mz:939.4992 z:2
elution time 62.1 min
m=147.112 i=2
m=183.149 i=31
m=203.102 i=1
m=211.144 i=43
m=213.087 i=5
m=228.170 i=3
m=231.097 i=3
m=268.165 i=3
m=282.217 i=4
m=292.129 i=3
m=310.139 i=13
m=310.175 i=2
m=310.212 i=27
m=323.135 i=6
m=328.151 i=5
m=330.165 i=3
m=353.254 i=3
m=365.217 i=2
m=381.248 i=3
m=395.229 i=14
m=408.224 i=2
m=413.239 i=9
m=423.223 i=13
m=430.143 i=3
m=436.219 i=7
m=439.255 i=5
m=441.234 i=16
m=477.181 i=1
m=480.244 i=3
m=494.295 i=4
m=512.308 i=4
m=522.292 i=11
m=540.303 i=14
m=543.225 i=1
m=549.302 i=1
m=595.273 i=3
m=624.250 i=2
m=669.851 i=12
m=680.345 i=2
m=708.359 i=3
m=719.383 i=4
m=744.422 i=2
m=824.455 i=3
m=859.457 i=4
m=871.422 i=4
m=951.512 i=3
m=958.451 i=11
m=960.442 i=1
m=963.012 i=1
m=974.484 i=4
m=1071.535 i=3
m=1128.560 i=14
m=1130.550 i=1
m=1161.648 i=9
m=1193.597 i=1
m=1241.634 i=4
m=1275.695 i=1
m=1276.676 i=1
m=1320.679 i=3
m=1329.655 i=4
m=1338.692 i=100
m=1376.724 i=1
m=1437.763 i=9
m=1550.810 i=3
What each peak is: 1338.692 y12 | 211.144 internal PI | 183.149 internal PI-CO | 310.212 internal PIV | 441.234 b4 | 540.303 b5 | 1128.560 y10 | 310.139 b3-H2O | 423.223 b4-H2O | 669.851 y12^2 | 958.451 y8 | 522.292 b5-H2O | 1437.763 y13 | 413.239 a4 | 213.087 b2-H2O | 328.151 b3 | 512.308 a5 | 1241.634 y11 | 871.422 y7 | 719.383 y13^2 | 708.359 y6 | 268.165 internal PLG | 1320.679 y12-H2O | 595.273 y5 | 824.455 y15^2 | 1071.535 y9 | 480.244 y4 | 231.097 b2 | 381.248 internal PLGI | 147.112 y1 | 365.217 y3 | 203.102 a2
Peptide call: ETPIVPLGISYIDDFAK - tentative; or ETPIVPLGLSYIDDFAK - tentative

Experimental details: Derived from Homo sapiens. The method of fragmentation was HCD.